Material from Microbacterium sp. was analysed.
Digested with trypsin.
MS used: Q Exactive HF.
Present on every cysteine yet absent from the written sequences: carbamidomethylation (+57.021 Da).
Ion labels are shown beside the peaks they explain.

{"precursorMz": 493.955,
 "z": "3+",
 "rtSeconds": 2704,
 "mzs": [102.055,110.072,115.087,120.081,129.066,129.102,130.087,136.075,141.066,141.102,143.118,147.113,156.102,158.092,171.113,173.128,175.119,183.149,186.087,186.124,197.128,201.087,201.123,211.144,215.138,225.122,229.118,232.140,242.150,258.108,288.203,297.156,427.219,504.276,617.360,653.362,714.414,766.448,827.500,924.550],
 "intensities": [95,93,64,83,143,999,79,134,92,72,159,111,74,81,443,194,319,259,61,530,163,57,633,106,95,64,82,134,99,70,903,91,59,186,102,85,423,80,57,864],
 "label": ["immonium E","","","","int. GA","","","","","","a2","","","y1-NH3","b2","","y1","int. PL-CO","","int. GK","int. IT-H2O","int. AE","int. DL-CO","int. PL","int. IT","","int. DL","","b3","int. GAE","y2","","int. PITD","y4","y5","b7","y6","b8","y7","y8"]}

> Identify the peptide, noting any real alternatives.
LGAEGKPLPITDLR
How sure: 0.99
Runners-up: n/a